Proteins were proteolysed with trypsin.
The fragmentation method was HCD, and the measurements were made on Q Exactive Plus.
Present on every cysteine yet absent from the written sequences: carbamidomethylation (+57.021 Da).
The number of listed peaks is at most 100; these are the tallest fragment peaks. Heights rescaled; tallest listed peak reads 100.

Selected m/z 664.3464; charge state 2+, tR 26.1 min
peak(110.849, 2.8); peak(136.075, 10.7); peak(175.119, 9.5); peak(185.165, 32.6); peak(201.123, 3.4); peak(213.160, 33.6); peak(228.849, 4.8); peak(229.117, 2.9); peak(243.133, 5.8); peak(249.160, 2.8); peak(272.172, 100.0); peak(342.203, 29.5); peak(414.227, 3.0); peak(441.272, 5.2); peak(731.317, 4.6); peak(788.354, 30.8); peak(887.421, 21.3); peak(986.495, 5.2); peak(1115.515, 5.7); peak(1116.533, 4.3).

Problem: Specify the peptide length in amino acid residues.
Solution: The peptide has 12 residues.

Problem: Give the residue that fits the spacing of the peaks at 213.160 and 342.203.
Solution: Measured gap 129.043 versus residue mass 129.043: a match to glutamate (E).

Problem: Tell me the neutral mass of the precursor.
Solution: (m/z − 1.00728) × 2 = 1326.678 Da.

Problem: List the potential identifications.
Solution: {"VLEVVGTENDPR": "firm"}

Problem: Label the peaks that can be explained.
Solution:
175.119	y1
185.165	a2
201.123	int. EV-CO
213.160	b2
229.117	int. EV
243.133	int. LE
272.172	y2
342.203	b3
441.272	b4
788.354	y7
887.421	y8
986.495	y9

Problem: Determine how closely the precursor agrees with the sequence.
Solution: The error is +0.2 ppm relative to the theoretical m/z of 664.3462.

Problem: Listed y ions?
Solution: y1, y2, y7, y8 and y9.